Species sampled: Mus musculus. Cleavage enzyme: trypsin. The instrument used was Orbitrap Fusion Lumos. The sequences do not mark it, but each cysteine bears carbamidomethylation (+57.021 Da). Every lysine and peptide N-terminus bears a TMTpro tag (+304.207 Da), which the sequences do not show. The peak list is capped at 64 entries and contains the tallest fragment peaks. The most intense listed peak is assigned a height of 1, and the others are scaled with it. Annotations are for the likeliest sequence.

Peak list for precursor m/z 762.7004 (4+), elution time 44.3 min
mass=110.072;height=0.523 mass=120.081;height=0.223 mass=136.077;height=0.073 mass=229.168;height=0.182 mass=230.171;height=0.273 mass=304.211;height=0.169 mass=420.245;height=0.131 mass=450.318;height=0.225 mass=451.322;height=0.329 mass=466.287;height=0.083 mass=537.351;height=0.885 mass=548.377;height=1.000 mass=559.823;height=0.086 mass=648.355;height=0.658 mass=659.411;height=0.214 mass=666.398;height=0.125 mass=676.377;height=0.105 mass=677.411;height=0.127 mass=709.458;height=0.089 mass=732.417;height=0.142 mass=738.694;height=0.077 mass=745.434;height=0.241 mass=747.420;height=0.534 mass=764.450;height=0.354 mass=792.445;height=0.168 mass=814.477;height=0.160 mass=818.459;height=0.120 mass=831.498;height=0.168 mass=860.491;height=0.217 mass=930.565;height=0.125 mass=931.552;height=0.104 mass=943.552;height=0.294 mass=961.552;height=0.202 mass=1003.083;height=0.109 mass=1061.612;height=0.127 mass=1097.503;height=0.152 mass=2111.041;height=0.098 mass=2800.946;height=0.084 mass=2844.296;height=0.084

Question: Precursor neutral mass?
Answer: A neutral mass of 3046.772 Da follows from (m/z − 1.00728) × 4.

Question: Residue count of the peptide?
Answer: The peptide is 19 residues long.

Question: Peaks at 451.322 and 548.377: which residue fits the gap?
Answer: It works out to 97.055, which fits proline (P) (residue mass 97.053).

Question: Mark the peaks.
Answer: 110.07 is imm(H) | 420.25 is b1 | 451.32 is y1 | 548.38 is y2 | 648.36 is b3 | 659.41 is y3-H2O | 677.41 is y3 | 747.42 is b4 | 814.48 is y4 | 860.49 is b5 | 930.57 is internal PSKDVV | 943.55 is b6-H2O | 961.55 is b6

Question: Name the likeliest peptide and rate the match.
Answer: DLDVITIPSKDVVMVHEPK
Posterior probability: 99%
Next best: none close

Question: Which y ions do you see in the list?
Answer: y1, y2, y3 and y4.

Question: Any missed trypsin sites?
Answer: Missed cleavage count: 1; located after K10.

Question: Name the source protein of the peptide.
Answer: Kinesin-like protein KIF2A (Kif2a, P28740), residues 241 to 259.

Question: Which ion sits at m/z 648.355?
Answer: mz=648.355; ion=b3; description=the first 3 residues (DLD), charge 1+